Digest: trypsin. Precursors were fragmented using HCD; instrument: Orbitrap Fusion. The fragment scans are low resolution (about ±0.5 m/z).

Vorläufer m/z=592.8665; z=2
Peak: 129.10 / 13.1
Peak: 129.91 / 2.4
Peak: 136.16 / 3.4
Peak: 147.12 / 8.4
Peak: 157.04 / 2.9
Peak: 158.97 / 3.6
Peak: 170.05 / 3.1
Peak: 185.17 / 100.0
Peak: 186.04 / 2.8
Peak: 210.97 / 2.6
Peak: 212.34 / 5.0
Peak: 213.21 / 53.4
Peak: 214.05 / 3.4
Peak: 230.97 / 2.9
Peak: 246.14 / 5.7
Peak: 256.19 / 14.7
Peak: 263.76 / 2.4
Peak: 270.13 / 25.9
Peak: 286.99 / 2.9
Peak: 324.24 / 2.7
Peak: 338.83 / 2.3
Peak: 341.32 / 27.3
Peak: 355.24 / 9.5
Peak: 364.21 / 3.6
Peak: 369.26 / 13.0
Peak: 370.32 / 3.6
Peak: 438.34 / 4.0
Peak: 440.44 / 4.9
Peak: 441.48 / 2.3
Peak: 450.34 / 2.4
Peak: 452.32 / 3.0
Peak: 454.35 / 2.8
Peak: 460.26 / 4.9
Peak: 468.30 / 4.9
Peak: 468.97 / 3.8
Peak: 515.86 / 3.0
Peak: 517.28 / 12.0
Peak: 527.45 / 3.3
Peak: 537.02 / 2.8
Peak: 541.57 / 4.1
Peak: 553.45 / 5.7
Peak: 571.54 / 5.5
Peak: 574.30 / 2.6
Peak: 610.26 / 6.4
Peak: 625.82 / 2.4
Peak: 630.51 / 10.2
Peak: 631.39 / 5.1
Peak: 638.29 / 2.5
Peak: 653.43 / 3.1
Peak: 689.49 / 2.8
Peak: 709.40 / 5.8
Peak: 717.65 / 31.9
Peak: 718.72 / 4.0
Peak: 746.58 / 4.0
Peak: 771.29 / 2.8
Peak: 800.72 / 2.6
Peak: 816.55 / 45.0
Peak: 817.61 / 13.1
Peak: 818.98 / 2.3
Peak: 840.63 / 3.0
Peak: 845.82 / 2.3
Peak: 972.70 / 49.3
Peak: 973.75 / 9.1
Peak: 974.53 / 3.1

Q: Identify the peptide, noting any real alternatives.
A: LVGVVSIGDVVK
Probability correct: 0.99
Competing matches: none

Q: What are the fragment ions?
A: a2 185.17, b2 213.21, y10 972.70, y8 816.55, y7 717.65, a4 341.32, b3 270.13, y1-H2O 129.10, y8 13C 817.61, b4 369.26, y5 517.28, y6 630.51, y10 13C 973.75, y1 147.12, y2 246.14, y6 13C 631.39, b5 468.30, a5 440.44, y4 460.26, y7 13C 718.72, b4 13C 370.32, b9 840.63, b5-H2O 450.34

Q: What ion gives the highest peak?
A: Ion: a2. m/z: 185.17. Corresponds to the first 2 residues (LV), charge 1+, minus CO.

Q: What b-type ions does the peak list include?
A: b2, b3, b4, b5 and b9.